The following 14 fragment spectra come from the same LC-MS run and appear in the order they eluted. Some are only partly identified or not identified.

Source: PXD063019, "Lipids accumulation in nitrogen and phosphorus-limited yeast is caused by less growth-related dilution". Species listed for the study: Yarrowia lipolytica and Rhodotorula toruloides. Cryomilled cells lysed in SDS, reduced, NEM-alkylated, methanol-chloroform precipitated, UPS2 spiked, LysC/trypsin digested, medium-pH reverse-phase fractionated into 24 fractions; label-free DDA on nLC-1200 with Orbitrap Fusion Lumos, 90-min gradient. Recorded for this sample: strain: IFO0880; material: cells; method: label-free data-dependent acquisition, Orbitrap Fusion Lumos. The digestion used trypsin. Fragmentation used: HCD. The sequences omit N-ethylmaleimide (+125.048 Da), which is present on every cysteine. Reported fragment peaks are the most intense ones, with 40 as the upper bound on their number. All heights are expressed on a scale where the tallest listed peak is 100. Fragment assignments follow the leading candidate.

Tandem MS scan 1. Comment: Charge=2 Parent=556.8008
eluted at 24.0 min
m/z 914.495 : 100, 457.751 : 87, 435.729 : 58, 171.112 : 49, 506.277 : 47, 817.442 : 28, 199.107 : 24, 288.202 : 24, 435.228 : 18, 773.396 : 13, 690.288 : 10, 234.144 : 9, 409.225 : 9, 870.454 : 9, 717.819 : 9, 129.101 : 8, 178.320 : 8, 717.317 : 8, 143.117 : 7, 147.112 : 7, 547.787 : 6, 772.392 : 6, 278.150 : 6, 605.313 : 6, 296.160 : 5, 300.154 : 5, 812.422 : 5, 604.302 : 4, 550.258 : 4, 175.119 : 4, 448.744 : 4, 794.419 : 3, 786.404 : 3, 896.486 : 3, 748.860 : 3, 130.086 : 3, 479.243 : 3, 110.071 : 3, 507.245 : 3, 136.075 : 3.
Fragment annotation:
mz,ion
129.10,y1-H2O+
130.09,y1-NH3+
147.11,y1+
171.11,a2+
199.11,b2+
278.15,b3-H2O+
296.16,b3+
409.23,y8++
448.74,y9-H2O++
457.75,y9++
479.24,y5+
506.28,y10++
817.44,y8+
896.49,y9-H2O+
914.50,y9+
Best match: TPPPQLSGSTK
Est. probability: 98%
Molecular formula: C48H81N13O17 | Calculated monoisotopic mass: 1111.5873 Da | Matched intensity: 62%

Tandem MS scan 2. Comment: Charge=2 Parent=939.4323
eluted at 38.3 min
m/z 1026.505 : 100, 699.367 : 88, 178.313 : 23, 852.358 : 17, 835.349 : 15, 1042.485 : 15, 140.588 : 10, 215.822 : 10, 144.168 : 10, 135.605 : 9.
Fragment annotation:
mz,ion
699.37,y6+
852.36,b8+
1026.51,y9+
Best match: YMGEQSGVPTEPPEQTK
Est. probability: 60%
Other contenders: another sequence or form (confidence 40%)

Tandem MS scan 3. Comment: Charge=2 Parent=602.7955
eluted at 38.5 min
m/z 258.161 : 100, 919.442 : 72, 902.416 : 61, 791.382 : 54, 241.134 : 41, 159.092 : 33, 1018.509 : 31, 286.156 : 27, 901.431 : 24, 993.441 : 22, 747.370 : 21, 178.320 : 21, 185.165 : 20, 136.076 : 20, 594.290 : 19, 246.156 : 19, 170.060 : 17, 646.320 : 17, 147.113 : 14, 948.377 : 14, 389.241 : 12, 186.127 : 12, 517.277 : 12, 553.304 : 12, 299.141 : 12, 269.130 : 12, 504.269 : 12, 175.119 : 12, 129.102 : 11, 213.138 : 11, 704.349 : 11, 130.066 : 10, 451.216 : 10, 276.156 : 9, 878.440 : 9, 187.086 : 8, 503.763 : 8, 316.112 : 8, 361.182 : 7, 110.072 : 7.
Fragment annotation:
mz,ion
129.10,y1-H2O+
147.11,y1+
159.09,W immonium
258.16,a2+
276.16,y2+
286.16,b2+
389.24,y3+
451.22,y8-H2O++
504.27,y4+
594.29,prec-NH3++
704.35,y6+
791.38,y7+
901.43,y8-H2O+
902.42,y8-NH3+
919.44,y8+
1018.51,y9+
Best match: WVQSAEDIEK
Est. probability: 95%
Molecular formula: C53H81N13O19 | Calculated monoisotopic mass: 1203.5772 Da | Matched intensity: 59%

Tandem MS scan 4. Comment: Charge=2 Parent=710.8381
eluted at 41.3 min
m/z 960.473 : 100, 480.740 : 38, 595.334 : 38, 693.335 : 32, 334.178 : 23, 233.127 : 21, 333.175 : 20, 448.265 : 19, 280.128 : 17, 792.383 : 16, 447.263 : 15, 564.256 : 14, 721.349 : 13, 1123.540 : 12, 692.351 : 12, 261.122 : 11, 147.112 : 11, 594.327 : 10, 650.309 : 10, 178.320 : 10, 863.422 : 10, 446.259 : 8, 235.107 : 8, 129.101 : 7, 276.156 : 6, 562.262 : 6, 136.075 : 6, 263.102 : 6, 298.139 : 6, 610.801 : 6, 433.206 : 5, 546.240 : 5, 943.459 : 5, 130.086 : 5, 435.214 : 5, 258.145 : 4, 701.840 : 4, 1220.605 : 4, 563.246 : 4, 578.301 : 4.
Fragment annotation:
mz,ion
136.08,Y immonium
233.13,int(PY-CO)
261.12,int(PY)
280.13,b3-H2O+
298.14,b3+
433.21,y4-NH3+
480.74,y10++
610.80,y12++
650.31,y6+
701.84,prec-H2O++
721.35,y7+
792.38,y8+
863.42,y9+
943.46,y10-NH3+
960.47,y10+
1123.54,y11+
Best match: [Acetyl]-ASPYPAAAAESSTR
Est. probability: 99%
Molecular formula: C60H93N17O23 | Calculated monoisotopic mass: 1419.6630 Da | Matched intensity: 51%

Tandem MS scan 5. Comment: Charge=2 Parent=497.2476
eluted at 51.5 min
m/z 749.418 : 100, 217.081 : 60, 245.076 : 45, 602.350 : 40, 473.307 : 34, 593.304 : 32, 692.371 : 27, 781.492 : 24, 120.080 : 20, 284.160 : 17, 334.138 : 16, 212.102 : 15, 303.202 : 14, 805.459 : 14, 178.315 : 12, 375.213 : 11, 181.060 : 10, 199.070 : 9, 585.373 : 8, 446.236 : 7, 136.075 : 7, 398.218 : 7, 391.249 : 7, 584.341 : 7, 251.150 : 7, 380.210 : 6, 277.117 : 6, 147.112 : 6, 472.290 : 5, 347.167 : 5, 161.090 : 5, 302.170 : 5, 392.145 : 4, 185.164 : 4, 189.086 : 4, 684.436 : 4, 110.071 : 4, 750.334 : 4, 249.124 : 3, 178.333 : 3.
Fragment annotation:
mz,ion
120.08,F immonium
147.11,y1+
217.08,a2+
245.08,b2+
249.12,int(EF-CO)
277.12,int(EF)
303.20,y3+
334.14,int(FEG)
375.21,y7++
392.15,b3+
473.31,y5+
584.34,y6-H2O+
602.35,y6+
749.42,y7+
Best match: DEFEGLGVK
Est. probability: 98%
Molecular formula: C44H68N10O16 | Calculated monoisotopic mass: 992.4815 Da | Matched intensity: 59%
Apparently also in the isolation window: STLVFVGDR (2+, m/z 497.27): b2+ 189.09, b3+ 302.17, y3+ 347.17, y4+ 446.24, y5+ 593.30, y6+ 692.37, y7+ 805.46

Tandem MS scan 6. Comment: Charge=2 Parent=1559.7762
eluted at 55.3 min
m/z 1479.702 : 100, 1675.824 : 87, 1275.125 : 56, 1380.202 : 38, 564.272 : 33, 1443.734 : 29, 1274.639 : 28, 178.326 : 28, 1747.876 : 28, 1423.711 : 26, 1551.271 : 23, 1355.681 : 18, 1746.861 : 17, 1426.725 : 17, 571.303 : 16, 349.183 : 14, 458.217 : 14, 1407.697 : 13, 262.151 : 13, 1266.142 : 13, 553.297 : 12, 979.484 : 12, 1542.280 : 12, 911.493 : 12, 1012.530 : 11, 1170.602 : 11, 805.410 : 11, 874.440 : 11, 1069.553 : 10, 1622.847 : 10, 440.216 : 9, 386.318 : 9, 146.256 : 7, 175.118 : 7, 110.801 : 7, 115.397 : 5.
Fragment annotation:
mz,ion
175.12,y1+
262.15,y2+
349.18,y3+
440.22,b5-H2O+
458.22,b5+
553.30,b6-H2O+
564.27,y5+
571.30,b6+
805.41,y7+
874.44,y8-H2O+
911.49,b10+
979.48,y9+
1012.53,b11+
1274.64,y26++
1443.73,b16+
1479.70,y14+
1551.27,prec-NH3++
1675.82,y16+
1746.86,y17+
1747.88,y17+ M+1
Best match: SSVSPLPATATTSTAAPVPSTSQSSQLSQSSR
Est. probability: 90%
Molecular formula: C128H216N38O52 | Calculated monoisotopic mass: 3117.5426 Da | Matched intensity: 63%

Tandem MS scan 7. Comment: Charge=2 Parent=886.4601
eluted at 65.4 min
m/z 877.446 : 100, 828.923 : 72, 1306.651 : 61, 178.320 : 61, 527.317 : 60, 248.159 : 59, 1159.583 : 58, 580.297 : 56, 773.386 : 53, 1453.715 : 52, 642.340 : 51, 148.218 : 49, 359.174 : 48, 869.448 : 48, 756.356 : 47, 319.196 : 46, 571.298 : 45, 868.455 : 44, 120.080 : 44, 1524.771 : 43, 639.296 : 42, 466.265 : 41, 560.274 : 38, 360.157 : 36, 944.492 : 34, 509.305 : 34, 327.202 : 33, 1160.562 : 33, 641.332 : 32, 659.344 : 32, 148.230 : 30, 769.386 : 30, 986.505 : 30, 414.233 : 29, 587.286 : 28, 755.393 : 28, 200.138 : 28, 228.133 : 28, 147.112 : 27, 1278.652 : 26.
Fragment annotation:
mz,ion
120.08,F immonium
147.11,y1+
248.16,y2+
319.20,y3+
466.27,y4+
580.30,b10++
877.45,prec-H2O++
944.49,b8+
1159.58,b10+
1278.65,a11+
1306.65,b11+
1453.72,b12+
1524.77,b13+
Best match: RQAVVNFENTFFATK
Est. probability: 90%
Molecular formula: C81H122N22O23 | Calculated monoisotopic mass: 1770.9053 Da | Matched intensity: 37%

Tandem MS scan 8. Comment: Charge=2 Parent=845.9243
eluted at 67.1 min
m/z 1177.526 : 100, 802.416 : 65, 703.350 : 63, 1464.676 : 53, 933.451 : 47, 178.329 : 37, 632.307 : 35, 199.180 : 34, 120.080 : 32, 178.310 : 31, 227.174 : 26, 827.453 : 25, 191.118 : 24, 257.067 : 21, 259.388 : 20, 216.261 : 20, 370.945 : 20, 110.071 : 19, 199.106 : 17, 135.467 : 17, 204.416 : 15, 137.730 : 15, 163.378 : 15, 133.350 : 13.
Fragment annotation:
mz,ion
199.18,a2+
227.17,b2+
632.31,y6+
703.35,y7+
802.42,y8+
933.45,y9+
1177.53,y11+
1464.68,y14+
Best match: ILSSLDEMVASAQGNR
Est. probability: 90%
Molecular formula: C69H119N21O26S | Calculated monoisotopic mass: 1689.8356 Da | Matched intensity: 55% | Species: Rhodotorula toruloides

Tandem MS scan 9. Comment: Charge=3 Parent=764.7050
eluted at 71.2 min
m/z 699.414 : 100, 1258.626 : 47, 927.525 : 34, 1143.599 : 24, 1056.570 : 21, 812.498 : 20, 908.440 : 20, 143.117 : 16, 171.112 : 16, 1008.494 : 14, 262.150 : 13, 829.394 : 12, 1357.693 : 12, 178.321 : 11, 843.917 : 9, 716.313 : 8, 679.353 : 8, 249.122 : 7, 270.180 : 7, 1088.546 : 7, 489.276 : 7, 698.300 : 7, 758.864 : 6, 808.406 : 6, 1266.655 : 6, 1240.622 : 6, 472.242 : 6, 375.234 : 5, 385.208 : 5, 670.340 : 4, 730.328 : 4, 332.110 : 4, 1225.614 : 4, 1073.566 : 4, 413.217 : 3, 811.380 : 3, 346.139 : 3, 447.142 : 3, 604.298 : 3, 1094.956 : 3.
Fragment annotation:
mz,ion
249.12,a2+
346.14,b3-H2O+
604.30,y11-H2O++
758.86,y13++
808.41,y14++
843.92,y15++
908.44,y16++
1008.49,y18++
1088.55,y10+
1225.61,y11+
Best match: EFSIEAVQYHPESILSEEGK
Est. probability: 90%
Molecular formula: C102H154N24O36 | Calculated monoisotopic mass: 2291.0958 Da | Matched intensity: 16%
Apparently also in the isolation window: GIVDSEDLPLNISR (2+, m/z 764.40): b2+ 171.11, y2+ 262.15, b3+ 270.18, y3+ 375.23, b4+ 385.21, b5+ 472.24, y4+ 489.28, y6+ 699.41, b7+ 716.31, y7+ 812.50, b8+ 829.39, y8+ 927.53, y9+ 1056.57, y10+ 1143.60, y11+ 1258.63, b12+ 1266.66, y12+ 1357.69

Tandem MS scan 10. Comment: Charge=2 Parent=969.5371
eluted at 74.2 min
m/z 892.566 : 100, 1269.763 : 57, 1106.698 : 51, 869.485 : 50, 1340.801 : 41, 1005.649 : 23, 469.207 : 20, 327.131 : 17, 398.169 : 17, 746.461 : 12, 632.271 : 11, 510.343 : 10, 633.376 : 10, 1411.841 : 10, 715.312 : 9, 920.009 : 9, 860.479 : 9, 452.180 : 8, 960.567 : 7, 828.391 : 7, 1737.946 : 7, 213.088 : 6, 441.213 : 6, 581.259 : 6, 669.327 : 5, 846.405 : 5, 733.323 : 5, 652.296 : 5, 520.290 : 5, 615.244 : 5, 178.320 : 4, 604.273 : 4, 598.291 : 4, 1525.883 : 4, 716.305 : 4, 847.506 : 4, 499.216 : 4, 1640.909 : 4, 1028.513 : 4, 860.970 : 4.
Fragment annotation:
mz,ion
213.09,int(PD)
327.13,int(PDN)
398.17,int(PDNA)
469.21,int(PDNAA)
510.34,y4+
520.29,int(PATLH)
581.26,b6-NH3+
598.29,b6+
632.27,int(PDNAAY)
633.38,int(PATLHL)
652.30,b7-NH3+
669.33,b7+
860.48,y16-H2O++
860.97,y16-NH3++
869.49,y16++
892.57,y8+
920.01,y17++
1005.65,y9+
1028.51,b10-H2O+
1106.70,y10+
1269.76,y11+
1340.80,y12+
1411.84,y13+
1525.88,y14+
1640.91,y15+
Best match: VTPDNAAYTIPATLHLIK
Est. probability: 99%
Molecular formula: C89H144N22O26 | Calculated monoisotopic mass: 1937.0622 Da | Matched intensity: 84% | Species: Rhodotorula toruloides

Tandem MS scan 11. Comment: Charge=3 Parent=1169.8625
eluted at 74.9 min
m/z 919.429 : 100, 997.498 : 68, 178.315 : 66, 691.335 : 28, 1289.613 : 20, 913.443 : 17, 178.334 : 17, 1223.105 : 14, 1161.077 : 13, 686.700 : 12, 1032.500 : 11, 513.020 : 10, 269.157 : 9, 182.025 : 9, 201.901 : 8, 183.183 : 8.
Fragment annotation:
mz,ion
691.34,y7+
919.43,y9+
1032.50,y10+
1289.61,y12+
Best match: ATNGGDSGEATPSSSEANSLANSIEQLPMPSASSSR
Est. probability: 60%
Other contenders: another sequence or form (confidence 40%)

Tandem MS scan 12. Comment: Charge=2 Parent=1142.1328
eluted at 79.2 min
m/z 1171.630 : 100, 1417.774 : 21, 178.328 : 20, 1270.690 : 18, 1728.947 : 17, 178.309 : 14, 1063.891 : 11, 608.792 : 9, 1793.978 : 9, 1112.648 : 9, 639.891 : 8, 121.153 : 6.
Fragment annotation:
mz,ion
1112.65,b10+
1171.63,y13+
1270.69,y14+
1417.77,y15+
1728.95,y18+
Best match: LLAQEPTLFVPPSSTAAAASAIK
Est. probability: 60%
Other contenders: another sequence or form (confidence 40%)

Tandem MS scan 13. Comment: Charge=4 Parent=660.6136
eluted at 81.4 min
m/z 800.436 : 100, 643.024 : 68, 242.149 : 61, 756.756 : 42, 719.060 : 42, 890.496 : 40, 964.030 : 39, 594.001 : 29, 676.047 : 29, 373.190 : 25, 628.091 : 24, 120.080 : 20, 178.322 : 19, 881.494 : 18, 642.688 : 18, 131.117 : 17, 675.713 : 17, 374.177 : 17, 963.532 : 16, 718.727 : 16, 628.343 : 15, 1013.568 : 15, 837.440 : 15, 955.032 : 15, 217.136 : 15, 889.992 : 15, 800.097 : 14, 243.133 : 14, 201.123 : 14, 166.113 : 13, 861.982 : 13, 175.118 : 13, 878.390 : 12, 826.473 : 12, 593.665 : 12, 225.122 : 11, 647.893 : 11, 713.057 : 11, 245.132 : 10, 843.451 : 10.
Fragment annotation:
mz,ion
120.08,F immonium
166.11,y2++
175.12,y1+
225.12,b2-NH3+
242.15,b2+
373.19,b3+
593.67,y16+++
642.69,y17+++
675.71,y18+++
676.05,y18+++ M+1
718.73,y19+++
800.10,y21+++
843.45,b7-H2O+
881.49,y16-NH3++
889.99,y16++
963.53,y17++
Best match: IQMLEVFGAEVEPVRPVSIVDRR
Est. probability: 90%
Molecular formula: C117H195N33O34S | Calculated monoisotopic mass: 2638.4265 Da | Matched intensity: 34%

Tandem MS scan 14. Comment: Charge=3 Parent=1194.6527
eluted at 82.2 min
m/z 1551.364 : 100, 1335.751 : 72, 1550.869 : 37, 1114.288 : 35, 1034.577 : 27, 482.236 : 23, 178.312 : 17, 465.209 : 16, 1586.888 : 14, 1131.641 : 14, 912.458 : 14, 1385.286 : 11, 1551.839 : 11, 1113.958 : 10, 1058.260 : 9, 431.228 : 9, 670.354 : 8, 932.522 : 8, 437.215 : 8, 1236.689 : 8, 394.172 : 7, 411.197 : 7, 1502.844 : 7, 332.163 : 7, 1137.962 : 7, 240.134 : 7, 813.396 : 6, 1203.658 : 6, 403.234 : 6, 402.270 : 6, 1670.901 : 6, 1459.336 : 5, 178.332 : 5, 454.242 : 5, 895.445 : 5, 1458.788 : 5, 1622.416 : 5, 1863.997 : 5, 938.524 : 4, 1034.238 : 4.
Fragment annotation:
mz,ion
240.13,int(APA)
394.17,b5-NH3+
402.27,y4+
411.20,b5+
431.23,int(PSFV)
454.24,a6+
465.21,b6-NH3+
482.24,b6+
813.40,b9+
895.45,b10-NH3+
912.46,b10+
932.52,y20++
938.52,y10+
1113.96,y35+++
1114.29,y35+++ M+1
1131.64,y24++
1203.66,y13+
1236.69,y26++
1335.75,y28++
1385.29,y29++
1550.87,y32++
1551.36,y32++ M+1
Best match: GNAPAAPSFVPTPIPSTLPPRPAAAPPAGGPPIDIAAK
Est. probability: 90%
Molecular formula: C165H261N43O46 | Calculated monoisotopic mass: 3580.9406 Da | Matched intensity: 72% | Species: Rhodotorula toruloides